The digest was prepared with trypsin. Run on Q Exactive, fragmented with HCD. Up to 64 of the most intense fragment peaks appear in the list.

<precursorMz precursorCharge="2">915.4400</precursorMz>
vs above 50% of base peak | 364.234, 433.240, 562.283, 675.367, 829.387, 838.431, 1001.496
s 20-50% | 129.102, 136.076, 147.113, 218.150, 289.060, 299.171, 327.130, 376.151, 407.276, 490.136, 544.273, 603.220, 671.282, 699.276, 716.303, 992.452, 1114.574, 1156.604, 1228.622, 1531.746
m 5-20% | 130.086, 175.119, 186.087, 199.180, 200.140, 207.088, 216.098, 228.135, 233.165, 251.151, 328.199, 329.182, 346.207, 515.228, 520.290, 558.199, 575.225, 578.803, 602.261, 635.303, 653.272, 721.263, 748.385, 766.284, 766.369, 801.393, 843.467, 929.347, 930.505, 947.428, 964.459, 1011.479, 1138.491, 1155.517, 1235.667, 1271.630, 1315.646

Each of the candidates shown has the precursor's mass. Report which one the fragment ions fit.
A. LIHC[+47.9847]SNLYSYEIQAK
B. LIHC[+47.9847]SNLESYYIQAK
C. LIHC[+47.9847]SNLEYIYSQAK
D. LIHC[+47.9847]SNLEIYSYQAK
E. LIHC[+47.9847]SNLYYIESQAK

Option E. For the b and y ions, the match counts are 14 for A, 12 for B, 13 for C, 12 for D and 18 for E.

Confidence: 90%
Explained peaks: 129.102 [y1-18], 130.086 [y1-17], 136.076 [Y immonium], 147.113 [y1], 199.180 [a2], 200.140 [y2-18], 216.098 [int SQ], 218.150 [y2], 228.135 [int NL], 251.151 [int IH], 289.060 [int HC[+47.9847]], 328.199 [y3-18], 329.182 [y3-17], 346.207 [y3], 364.234 [b3], 433.240 [y4], 490.136 [int HC[+47.9847]SN], 515.228 [b4], 544.273 [y5-18], 562.283 [y5], 602.261 [b5], 675.367 [y6], 699.276 [b6-17], 716.303 [b6], 801.393 [a7], 829.387 [b7], 838.431 [y7], 964.459 [a8], 992.452 [b8], 1001.496 [y8], 1114.574 [y9], 1138.491 [b9-17], 1155.517 [b9], 1228.622 [y10], 1315.646 [y11]